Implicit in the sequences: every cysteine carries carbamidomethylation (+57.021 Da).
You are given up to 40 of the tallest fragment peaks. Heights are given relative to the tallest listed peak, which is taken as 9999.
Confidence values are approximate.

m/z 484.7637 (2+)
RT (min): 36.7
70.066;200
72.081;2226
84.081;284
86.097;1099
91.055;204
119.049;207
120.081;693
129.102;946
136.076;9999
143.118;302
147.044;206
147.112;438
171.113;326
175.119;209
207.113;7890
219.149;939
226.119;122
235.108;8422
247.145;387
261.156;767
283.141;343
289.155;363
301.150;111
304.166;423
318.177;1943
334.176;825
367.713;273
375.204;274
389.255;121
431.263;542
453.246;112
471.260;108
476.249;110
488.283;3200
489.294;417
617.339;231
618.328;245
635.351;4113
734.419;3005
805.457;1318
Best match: YAVFGLGNK
Estimated probability: 0.99
Also possible: none found
PTMs: none
Formula: C46H69N11O12
Theoretical neutral mass: 967.5127 Da
Mass error: +0.1 ppm
Matched intensity: 95%
Bond coverage: 8 of 8
From protein: NADPH--cytochrome P450 reductase (PSYICH_LOCUS1634, A0A9P0CGC0)
Position in protein: 191-199
Neutral mass: 967.513 Da
Fragment matches: 72.081 [V immonium], 84.081 [K-NH3 immonium], 86.097 [L/I immonium], 120.081 [F immonium], 129.102 [y1-H2O], 136.076 [Y immonium], 143.118 [int(AV-CO)], 147.112 [y1], 171.113 [int(AV)], 207.113 [a2], 219.149 [int(VF-CO)], 235.108 [b2], 247.145 [int(VF)], 261.156 [y2], 301.150 [y3-NH3], 304.166 [int(VFG)], 318.177 [y3], 334.176 [b3], 367.713 [y7^2], 375.204 [int(AVFG)], 431.263 [y4], 471.260 [y5-NH3], 476.249 [precursor-NH3^2], 488.283 [y5], 618.328 [y6-NH3], 635.351 [y6], 734.419 [y7], 805.457 [y8]

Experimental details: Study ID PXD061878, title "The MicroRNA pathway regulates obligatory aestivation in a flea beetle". Source species: Psylliodes chrysocephalus. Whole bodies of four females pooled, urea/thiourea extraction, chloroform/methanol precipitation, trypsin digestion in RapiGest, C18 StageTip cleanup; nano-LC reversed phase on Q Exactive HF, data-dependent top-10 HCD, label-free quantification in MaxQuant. Experimental condition: material: whole body, adult females (pool of 4). The sample was digested using trypsin. Fragmentation technique: HCD.